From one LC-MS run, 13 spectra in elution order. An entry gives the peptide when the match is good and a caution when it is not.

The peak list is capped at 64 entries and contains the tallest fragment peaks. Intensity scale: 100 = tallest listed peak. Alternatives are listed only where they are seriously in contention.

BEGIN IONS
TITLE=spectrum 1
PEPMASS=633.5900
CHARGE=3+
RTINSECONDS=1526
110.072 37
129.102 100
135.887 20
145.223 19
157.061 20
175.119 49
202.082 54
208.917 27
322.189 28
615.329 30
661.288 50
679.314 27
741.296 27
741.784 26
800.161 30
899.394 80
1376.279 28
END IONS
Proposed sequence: SNTNC[Carbamidomethyl]GGGNHGYNNEFR as its M+1 isotope
Certainty: low, 50%
Alternatives: SNTN[Deamidated]C[Carbamidomethyl]GGGNHGYNNEFR (low, 40%); anything else (very low, 10%)
The extra dalton could be deamidation or an isotope peak.
Taxon: Homo sapiens
Measured neutral mass: 1897.748 Da (M+1 peak)
Identified fragments (best match): y1 = 175.119, y2 = 322.189, y5 = 679.314, y7 = 899.394, y12²⁺ = 661.288, y13²⁺ = 741.296, b2 = 202.082, immonium H = 110.072

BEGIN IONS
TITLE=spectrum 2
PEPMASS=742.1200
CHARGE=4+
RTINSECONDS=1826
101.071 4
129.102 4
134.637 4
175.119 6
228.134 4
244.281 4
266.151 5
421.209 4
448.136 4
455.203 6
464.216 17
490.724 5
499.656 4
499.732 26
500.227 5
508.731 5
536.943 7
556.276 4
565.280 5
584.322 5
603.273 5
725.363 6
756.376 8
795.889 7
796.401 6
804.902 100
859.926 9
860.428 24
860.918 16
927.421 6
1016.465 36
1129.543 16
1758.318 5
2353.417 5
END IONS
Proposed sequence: ERTESPSASALVQPPANTEEGKTHSVNK as its M+1 isotope
Certainty: low, 55%
Alternatives: ERTESPSASALVQ[Deamidated]PPANTEEGKTHSVNK (very low, 5%); anything else (low, 40%)
The extra dalton could be deamidation or an isotope peak.
Measured neutral mass: 2964.451 Da (M+1 peak)
Identified fragments (best match): y5 = 584.322, y14²⁺ = 756.376, y15²⁺ = 804.902, y15³⁺ = 536.943, b5 = 603.273, b10 = 1016.465, b10²⁺ = 508.731, b11 = 1129.543, b11²⁺ = 565.280, y1-H2O = 129.102, y15-H2O²⁺ = 795.889, y15-NH3²⁺ = 796.401, y16-NH3²⁺ = 860.428, b9-H2O = 927.421, b9-H2O²⁺ = 464.216, b10-H2O²⁺ = 499.732, b10-NH3²⁺ = 500.227, b11-H2O²⁺ = 556.276, b17-NH3²⁺ = 859.926, internal VQ = 228.134, internal PPA = 266.151, immonium Q = 101.071

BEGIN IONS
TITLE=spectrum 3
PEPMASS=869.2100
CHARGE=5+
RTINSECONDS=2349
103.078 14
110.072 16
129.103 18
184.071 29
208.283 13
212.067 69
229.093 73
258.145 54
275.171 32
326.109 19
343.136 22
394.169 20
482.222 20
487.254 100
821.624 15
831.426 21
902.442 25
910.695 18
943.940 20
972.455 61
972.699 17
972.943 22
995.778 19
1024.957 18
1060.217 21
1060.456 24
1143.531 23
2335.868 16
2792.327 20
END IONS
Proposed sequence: NNNIDMEVERPSNSEAHETDTAISYKENHLAASSVPDQK as its M+1 isotope
Certainty: low, 45%
Alternatives: NNNIDMEVERPSNSEAHETDTAISYKEN[Deamidated]HLAASSVPDQK (very low, 5%); NNNIDMEVERPSN[Deamidated]SEAHETDTAISYKENHLAASSVPDQK (very low, 5%); anything else (low, 45%)
The extra dalton could be deamidation or an isotope peak.
Measured neutral mass: 4341.014 Da (M+1 peak)
Identified fragments (best match): y2 = 275.171, y4 = 487.254, y8 = 831.426, y9 = 902.442, b2 = 229.093, b3 = 343.136, y1-H2O = 129.103, y2-NH3 = 258.145, b2-NH3 = 212.067, b3-NH3 = 326.109, b18-H2O²⁺ = 1024.957, immonium H = 110.072

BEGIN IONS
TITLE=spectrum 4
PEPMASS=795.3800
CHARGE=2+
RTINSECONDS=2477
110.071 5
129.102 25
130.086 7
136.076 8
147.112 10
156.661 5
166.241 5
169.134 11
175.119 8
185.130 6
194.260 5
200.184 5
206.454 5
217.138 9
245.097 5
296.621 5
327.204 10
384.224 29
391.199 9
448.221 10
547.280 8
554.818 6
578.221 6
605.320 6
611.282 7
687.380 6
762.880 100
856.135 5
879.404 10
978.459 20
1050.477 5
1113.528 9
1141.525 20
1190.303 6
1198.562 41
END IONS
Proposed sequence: LMFDRSEVYGPM[Oxidation]K as its M+1 isotope
Certainty: moderate, 70%
Alternatives: LMFDRSEVYGP[Oxidation]MK as its M+1 isotope (very low, 20%)
The doubt is over which residue is modified.
Taxon: Homo sapiens
Measured neutral mass: 1588.745 Da (M+1 peak)
Identified fragments (best match): y1 = 147.112, y3 = 391.199, y4 = 448.221, y5 = 611.282, b7 = 879.404, b8 = 978.459, b9 = 1141.525, b10 = 1198.562, y1-H2O = 129.102, y1-NH3 = 130.086, y3-CH4SO = 327.204, y4-CH4SO = 384.224, a2 = 217.138, a9 = 1113.528, parent-CH4SO²⁺ = 762.880, immonium Y = 136.076

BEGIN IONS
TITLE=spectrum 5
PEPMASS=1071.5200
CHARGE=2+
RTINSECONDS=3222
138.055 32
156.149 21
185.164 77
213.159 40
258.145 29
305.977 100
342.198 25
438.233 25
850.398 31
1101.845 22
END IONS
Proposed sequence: VIEYTDLEKEAPWEYQK as its M+1 isotope
Certainty: high, 90%
Theoretical neutral mass: 2140.0365 Da
Explained intensity: 56%
Taxon: Homo sapiens
Measured neutral mass: 2141.025 Da (M+1 peak)
Identified fragments: y3 = 438.233, y6 = 850.398, b2 = 213.159, b3 = 342.198, y2-NH3 = 258.145, a2 = 185.164

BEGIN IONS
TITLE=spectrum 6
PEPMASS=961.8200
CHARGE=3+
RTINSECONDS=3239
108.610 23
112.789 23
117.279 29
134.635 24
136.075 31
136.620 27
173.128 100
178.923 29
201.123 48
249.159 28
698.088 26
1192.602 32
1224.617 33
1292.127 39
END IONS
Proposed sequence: TVVSLTQEQKFEHMYAQSLQVPYR as its M+1 isotope
Certainty: low, 55%
Alternatives: anything else (low, 45%)
Measured neutral mass: 2882.438 Da (M+1 peak)
Identified fragments: y10 = 1224.617, y21²⁺ = 1292.127, b2 = 201.123, a2 = 173.128, immonium Y = 136.075

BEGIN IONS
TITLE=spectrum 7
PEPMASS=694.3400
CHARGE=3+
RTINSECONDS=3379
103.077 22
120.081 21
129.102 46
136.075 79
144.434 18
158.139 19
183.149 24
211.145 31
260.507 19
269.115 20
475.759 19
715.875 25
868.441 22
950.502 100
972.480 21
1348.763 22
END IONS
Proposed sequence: not identified
Measured neutral mass: 2079.998 Da

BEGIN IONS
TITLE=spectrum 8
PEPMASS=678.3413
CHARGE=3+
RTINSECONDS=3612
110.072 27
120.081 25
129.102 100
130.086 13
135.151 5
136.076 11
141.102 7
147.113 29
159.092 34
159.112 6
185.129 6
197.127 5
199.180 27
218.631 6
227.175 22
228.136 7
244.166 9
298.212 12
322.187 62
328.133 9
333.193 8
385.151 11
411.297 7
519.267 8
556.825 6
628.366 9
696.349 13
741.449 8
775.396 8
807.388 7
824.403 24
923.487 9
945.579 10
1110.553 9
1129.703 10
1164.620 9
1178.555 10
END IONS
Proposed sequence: C[Pyro-carbamidomethyl]AIGVTHFQLVQMKDFR
Certainty: moderate, 70%
Alternatives: anything else (very low, 30%)
Measured neutral mass: 2032.002 Da
Identified fragments: y2 = 322.187, y5 = 696.349, y6 = 824.403, y7 = 923.487, y9 = 1164.620, y12²⁺ = 775.396, b3 = 328.133, b4 = 385.151, b10 = 1110.553, y6-NH3 = 807.388, immonium H = 110.072, immonium F = 120.081

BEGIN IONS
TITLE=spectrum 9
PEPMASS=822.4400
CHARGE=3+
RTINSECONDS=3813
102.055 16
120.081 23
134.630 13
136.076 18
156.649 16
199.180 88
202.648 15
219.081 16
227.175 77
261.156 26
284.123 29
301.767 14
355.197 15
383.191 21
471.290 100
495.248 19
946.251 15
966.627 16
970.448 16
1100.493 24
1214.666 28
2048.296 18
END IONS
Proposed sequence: ILMEFNKM[Oxidation]NLPGEVTFLPLNK as its M+1 isotope
Certainty: very low, 35%
Alternatives: ILM[Oxidation]EFNKMNLPGEVTFLPLNK as its M+1 isotope (very low, 15%); anything else (low, 50%)
The doubt is over which residue is modified.
Measured neutral mass: 2464.298 Da (M+1 peak)
Identified fragments (best match): y2 = 261.156, y4 = 471.290, y11 = 1214.666, b2 = 227.175, a2 = 199.180, internal PGE = 284.123, internal PGEV = 383.191, immonium E = 102.055, immonium F = 120.081

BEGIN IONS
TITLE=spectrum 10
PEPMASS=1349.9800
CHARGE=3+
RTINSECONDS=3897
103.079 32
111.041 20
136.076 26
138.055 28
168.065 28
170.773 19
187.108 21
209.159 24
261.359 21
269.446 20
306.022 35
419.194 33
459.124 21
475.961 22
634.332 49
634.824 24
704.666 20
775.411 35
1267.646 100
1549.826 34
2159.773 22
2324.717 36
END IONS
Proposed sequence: SVYC[Carbamidomethyl]ISSDGAGIQEAVEEAEC[Carbamidomethyl]AGLPGKPPAIQAC[Carbamidomethyl]NLQR as its M+2 isotope
Certainty: low, 55%
Alternatives: anything else (low, 45%)
Measured neutral mass: 4046.918 Da (M+2 peak)
Identified fragments: y11 = 1267.646, y11²⁺ = 634.332, y14 = 1549.826, y14²⁺ = 775.411, b2 = 187.108, immonium Y = 136.076

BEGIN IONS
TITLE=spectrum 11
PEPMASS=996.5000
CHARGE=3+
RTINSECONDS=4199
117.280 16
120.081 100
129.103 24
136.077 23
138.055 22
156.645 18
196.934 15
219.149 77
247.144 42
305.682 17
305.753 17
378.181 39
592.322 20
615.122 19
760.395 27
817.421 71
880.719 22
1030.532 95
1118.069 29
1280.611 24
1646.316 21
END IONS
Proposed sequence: VFFGEGDGIIRELC[Carbamidomethyl]ISYGGVGPATIC[Carbamidomethyl]AK as its M+1 isotope
Certainty: high, 90%
Theoretical neutral mass: 2985.4729 Da
Explained intensity: 77%
Taxon: Homo sapiens
Measured neutral mass: 2986.478 Da (M+1 peak)
Identified fragments: y3 = 378.181, y5 = 592.322, y7 = 760.395, y8 = 817.421, y11 = 1030.532, y13 = 1280.611, y21²⁺ = 1118.069, b2 = 247.144, y1-H2O = 129.103, a2 = 219.149, immonium F = 120.081, immonium Y = 136.077

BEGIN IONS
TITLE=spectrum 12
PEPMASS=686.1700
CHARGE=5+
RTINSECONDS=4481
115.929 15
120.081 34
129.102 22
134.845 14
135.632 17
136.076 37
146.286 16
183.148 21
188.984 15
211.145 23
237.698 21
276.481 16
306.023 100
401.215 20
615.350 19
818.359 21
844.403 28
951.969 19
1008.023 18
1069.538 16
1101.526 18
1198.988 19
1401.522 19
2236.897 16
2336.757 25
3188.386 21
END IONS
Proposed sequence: VKIVYQDLEPLILTIEESIQHNSSFKPER as its M+1 isotope
Certainty: low, 45%
Alternatives: VKIVYQ[Deamidated]DLEPLILTIEESIQHNSSFKPER (very low, 10%); anything else (low, 45%)
The extra dalton could be deamidation or an isotope peak.
Measured neutral mass: 3425.814 Da (M+1 peak)
Identified fragments (best match): y3 = 401.215, y9 = 1101.526, y14²⁺ = 844.403, y17²⁺ = 1008.023, b2-NH3 = 211.145, immonium F = 120.081, immonium Y = 136.076

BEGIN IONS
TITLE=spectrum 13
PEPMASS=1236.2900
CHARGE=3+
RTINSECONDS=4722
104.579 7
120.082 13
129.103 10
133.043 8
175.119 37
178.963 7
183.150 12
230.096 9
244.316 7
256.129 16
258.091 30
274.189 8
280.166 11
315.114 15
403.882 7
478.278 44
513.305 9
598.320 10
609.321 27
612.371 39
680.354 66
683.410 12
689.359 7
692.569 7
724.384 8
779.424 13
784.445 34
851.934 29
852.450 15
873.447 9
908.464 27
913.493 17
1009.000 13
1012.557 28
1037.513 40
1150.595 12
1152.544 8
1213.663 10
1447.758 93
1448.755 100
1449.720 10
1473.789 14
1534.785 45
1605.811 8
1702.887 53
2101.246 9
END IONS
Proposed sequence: KALEAVATEVNSFLTN[Deamidated]GPC[Carbamidomethyl]PASPLSLEEVAMGFVR as its M+1 isotope
Certainty: moderate, 65%
Alternatives: KALEAVATEVNSFLTNGPC[Carbamidomethyl]PASPLSLEEVAMGFVR as its M+2 isotope (very low, 25%)
The extra dalton could be deamidation or an isotope peak.
Taxon: Homo sapiens
Measured neutral mass: 3705.848 Da (M+1 peak)
Identified fragments (best match): y1 = 175.119, y2 = 274.189, y4 = 478.278, y5 = 609.321, y6 = 680.354, y7 = 779.424, y8 = 908.464, y9 = 1037.513, y10 = 1150.595, y13 = 1447.758, y13²⁺ = 724.384, y14 = 1534.785, y15 = 1605.811, y16 = 1702.887, y16²⁺ = 851.934, y19²⁺ = 1009.000, b5 = 513.305, b6 = 612.371, b7 = 683.410, b8 = 784.445, b9 = 913.493, b10 = 1012.557, b12 = 1213.663, b14 = 1473.789, b12-H2O²⁺ = 598.320, internal PC[Carbamidomethyl]-CO = 230.096, internal PAS = 256.129, internal PC[Carbamidomethyl] = 258.091, internal GPC[Carbamidomethyl] = 315.114, immonium F = 120.082, immonium C(cam) = 133.043, y13 iso1 = 1448.755

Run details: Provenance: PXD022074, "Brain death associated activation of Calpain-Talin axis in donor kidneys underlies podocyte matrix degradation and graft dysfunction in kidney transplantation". Sample from Homo sapiens. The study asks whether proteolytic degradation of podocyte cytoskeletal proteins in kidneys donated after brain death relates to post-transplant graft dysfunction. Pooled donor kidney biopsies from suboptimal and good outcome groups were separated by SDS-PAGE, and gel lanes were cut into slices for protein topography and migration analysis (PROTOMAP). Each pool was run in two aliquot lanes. Conditions of this sample: run type: fraction series; material: kidney cortex biopsy, pooled; fraction: gel slice 06. The peptides come from proteins digested with trypsin. What were the spectra measured on? Q Exactive HF.